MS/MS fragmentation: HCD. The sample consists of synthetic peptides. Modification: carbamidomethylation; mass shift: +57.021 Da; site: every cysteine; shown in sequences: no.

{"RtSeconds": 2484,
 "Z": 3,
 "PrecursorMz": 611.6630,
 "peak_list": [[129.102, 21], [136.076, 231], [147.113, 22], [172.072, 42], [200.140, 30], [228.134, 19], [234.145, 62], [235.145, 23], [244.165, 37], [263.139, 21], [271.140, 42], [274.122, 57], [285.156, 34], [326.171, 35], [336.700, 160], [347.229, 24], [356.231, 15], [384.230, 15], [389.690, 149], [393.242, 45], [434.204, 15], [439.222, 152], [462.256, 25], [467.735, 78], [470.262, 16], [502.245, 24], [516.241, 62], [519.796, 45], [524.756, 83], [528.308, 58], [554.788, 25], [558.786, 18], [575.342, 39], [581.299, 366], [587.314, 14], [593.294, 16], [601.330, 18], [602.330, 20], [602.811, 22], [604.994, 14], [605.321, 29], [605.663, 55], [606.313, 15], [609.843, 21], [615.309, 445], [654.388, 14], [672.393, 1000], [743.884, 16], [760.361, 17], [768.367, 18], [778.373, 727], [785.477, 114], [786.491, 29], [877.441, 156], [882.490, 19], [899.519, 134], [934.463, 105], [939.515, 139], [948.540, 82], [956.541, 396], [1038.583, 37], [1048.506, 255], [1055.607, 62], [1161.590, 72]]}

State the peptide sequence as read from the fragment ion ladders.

The uncharged mass of the precursor at m/z 611.6630 (3+) is 1831.967 Da.

Start at 19.018 (water plus a proton) and follow the y series from the C-terminus:
y1 147.113: +128.095 = K
y2 234.145: +87.032 = S
y3 347.229: +113.084 = L/I
y4 462.256: +115.027 = D
y5 575.342: +113.086 = L/I
y6 672.393: +97.051 = P
y7 785.477: +113.084 = L/I
y8 899.519: +114.042 = N
y9 956.541: +57.022 = G
y10 1055.607: +99.066 = V
Delta mass, final y ion to intact peptide (MH+): 777.37 = an open gap

We read the b series from the N-terminus, starting from a proton (1.007):
b(n) 516.241: +515.234 = an open gap
b(n) 615.309: +99.068 = V
b(n) 778.373: +163.064 = Y
b(n) 877.441: +99.068 = V
b(n) 934.463: +57.022 = G
b(n) 1048.506: +114.043 = N
b(n) 1161.590: +113.084 = L/I

From these steps alone: [gap 515.234]VYVGNLPLDLSK. Mass does not tell L from I, so L stands for either.

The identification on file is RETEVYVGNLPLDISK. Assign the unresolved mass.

RETE weighs 515.234, for the gap of 515.234.
Its calculated mass is 1831.968 Da, and the precursor gives 1831.967.

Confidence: near certain
Fragment annotation: 129.102 -> y1-H2O, 136.076 -> immonium Y, 147.113 -> y1, 172.072 -> int(GN), 200.140 -> int(NL-CO), 228.134 -> int(NL), 234.145 -> y2, 235.145 -> int(VY-CO), 263.139 -> int(VY), 271.140 -> int(VGN), 285.156 -> int(GNL), 326.171 -> int(PLD), 336.700 -> y6²⁺, 347.229 -> y3, 389.690 -> b6²⁺, 393.242 -> y7²⁺, 434.204 -> int(YVGN), 439.222 -> b7²⁺, 462.256 -> y4, 467.735 -> b8²⁺, 470.262 -> y9-NH3²⁺, 516.241 -> b4, 519.796 -> y10-NH3²⁺, 524.756 -> b9²⁺, 528.308 -> y10²⁺, 575.342 -> y5, 581.299 -> b10²⁺, 587.314 -> a5, 601.330 -> y11-NH3²⁺, 605.663 -> prec-H2O³⁺, 609.843 -> y11²⁺, 615.309 -> b5, 654.388 -> y6-H2O, 672.393 -> y6, 743.884 -> b13²⁺, 760.361 -> b6-H2O, 778.373 -> b6, 785.477 -> y7, 877.441 -> b7, 882.490 -> y8-NH3, 899.519 -> y8, 934.463 -> b8, 939.515 -> y9-NH3, 956.541 -> y9, 1038.583 -> y10-NH3, 1048.506 -> b9, 1055.607 -> y10, 1161.590 -> b10